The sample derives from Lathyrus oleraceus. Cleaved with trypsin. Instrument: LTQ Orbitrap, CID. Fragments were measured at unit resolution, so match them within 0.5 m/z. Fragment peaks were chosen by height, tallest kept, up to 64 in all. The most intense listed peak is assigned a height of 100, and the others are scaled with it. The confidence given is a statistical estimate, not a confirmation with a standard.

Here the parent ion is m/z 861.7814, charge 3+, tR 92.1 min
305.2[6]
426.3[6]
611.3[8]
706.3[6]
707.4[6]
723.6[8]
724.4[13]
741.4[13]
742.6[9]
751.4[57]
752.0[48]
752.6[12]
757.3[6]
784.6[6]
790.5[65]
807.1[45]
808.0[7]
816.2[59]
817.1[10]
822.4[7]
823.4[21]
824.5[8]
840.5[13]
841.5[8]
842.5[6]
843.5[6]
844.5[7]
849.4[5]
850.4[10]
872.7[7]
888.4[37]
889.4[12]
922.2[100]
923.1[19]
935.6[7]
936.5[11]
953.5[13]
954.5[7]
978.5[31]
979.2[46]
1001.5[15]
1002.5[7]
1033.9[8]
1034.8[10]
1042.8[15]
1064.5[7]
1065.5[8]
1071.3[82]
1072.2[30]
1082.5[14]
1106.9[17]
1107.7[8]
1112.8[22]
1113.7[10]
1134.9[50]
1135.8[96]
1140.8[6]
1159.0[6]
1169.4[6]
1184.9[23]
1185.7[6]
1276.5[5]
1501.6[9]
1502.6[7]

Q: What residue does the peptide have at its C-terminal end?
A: It is lysine (K).

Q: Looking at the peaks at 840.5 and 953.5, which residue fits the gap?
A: The residue mass of leucine or isoleucine (L/I) is 113.1, which matches the gap of 113.0.

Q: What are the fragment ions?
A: y3 (305.2) | b7-NH3 (611.3) | b8 (741.4) | y14++ (751.4) | y23+++ (790.5) | y15-H2O++ (807.1) | y15++ (816.2) | b9-H2O (822.4) | b9-NH3 (823.4) | b9-NH3 M+1 (824.5) | b9 (840.5) | b9 M+1 (841.5) | y8 (888.4) | y8 M+1 (889.4) | y17++ (922.2) | b10-H2O (935.6) | b10-NH3 (936.5) | b10 (953.5) | b10 M+1 (954.5) | y18++ (978.5) | y9 (1001.5) | y9 M+1 (1002.5) | y19++ (1042.8) | b11-H2O (1064.5) | b11-NH3 (1065.5) | y20++ (1071.3) | b11 or b21++ (1082.5) | y21++ (1106.9) | y22++ (1134.9) | y23++ (1184.9) | y12 (1276.5) | y14 (1501.6) | y14 M+1 (1502.6)

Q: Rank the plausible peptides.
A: {"TNVGAGQLVLEPQGFALPHYADSAK": "99%"}

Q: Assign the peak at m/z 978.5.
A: m/z 978.5 is identified as y18++, representing the last 18 residues (LVLEPQGFALPHYADSAK), charge 2+.

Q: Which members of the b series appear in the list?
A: b8, b9 and b10.

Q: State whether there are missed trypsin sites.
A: No missed sites.

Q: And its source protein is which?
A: Cupin type-1 domain-containing protein (KIW84_071598, A0A9D4ZW94, Pisum sativum), residues 35 to 59.